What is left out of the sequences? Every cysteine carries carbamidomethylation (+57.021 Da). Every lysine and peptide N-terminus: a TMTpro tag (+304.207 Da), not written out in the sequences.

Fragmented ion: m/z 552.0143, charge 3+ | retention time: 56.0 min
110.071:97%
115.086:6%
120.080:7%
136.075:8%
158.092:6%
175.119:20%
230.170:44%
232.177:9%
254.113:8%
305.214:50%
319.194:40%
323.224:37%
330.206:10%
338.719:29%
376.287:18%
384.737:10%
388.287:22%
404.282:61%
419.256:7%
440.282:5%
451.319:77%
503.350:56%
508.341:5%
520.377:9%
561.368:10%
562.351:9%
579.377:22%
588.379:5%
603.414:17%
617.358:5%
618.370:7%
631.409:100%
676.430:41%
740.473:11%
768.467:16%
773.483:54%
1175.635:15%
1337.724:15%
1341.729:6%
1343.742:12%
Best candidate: VVQHIPPQK
Match confidence: 0.99
Mods: only the fixed ones; Molecular formula: C64[13C]14H130N16[15N]4O18; Protein match: Endoplasmic reticulum transmembrane helix translocase (Atp13a1, Q9EPE9); Organism: Mus musculus; Observed mass: 1653.021 Da; Residues whose order the peaks leave open: none
Fragment annotation: 110.071: immonium H, 305.214: whole tag, 330.206: y3-NH3²⁺, 338.719: y3²⁺, 376.287: a1, 384.737: b4²⁺, 404.282: b1, 451.319: y1, 503.350: b2, 561.368: y2-H2O, 562.351: y2-NH3, 579.377: y2, 603.414: a3, 631.409: b3, 676.430: y3, 740.473: a4, 768.467: b4, 773.483: y4

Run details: organism=Mus musculus. The sample: material: chondrocytes; extract: total protein (unenriched); fraction: 01. The proteins were cleaved with trypsin. Acquisition instrument: Orbitrap Fusion Lumos.